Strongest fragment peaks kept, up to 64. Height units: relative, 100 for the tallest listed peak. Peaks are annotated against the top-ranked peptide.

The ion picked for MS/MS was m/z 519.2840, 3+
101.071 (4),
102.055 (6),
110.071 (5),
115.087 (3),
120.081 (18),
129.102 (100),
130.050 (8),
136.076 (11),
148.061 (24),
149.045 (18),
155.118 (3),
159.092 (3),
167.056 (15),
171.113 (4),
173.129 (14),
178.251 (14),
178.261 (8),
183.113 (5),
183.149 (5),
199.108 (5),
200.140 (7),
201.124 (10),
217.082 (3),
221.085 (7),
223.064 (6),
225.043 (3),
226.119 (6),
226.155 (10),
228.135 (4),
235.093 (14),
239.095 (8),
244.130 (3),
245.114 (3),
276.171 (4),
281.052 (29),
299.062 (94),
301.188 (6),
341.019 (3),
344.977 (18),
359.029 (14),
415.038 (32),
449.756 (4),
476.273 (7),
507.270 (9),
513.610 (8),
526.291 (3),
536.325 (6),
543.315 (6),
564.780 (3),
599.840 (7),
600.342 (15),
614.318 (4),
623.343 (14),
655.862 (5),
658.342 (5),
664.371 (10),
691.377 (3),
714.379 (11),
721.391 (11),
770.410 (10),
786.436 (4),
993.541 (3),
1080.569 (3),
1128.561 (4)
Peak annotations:
| m/z | ion |
|---|---|
| 148.06 | y1 |
| 235.09 | y2 |
| 476.27 | y4 |
| 623.34 | y5 |
| 770.41 | y6 |
| 449.76 | y7(2+) |
| 507.27 | y8(2+) |
| 1128.56 | y9 |
| 564.78 | y9(2+) |
| 614.32 | y10(2+) |
| 714.38 | y12(2+) |
| 543.32 | b5 |
| 658.34 | b6 |
| 786.44 | b7 |
| 1080.57 | b9 |
| 130.05 | y1-18 |
| 217.08 | y2-18 |
| 199.11 | b2-17 |
| 526.29 | b5-17 |
| 513.61 | prec-17(3+) |
| 536.33 | int(FFKL) |
| 102.06 | immonium E |
| 120.08 | immonium F |
Sequences that fit:
1. KSIVDDKFFKLSE [confident]
PTMs: none; Formula: C72H114N16O22; Calculated mass: 1554.8294 Da; Precursor error: +0.5 ppm; Cleavages seen: 10 of 12; Protein's organism: Homo sapiens; Residues the ladder does not order: S2-I3, K10-L11

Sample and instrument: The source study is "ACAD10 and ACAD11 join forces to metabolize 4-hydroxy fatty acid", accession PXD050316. Species sampled: Homo sapiens. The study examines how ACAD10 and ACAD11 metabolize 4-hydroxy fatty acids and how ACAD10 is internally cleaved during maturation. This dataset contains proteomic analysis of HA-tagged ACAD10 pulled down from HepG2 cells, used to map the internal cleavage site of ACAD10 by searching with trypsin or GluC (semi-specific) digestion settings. Experimental condition: material: cell lysate affinity pull-down; extract: anti-HA pull-down. Proteins were cut into peptides with Glu-C. Measured on Orbitrap Fusion Lumos (HCD).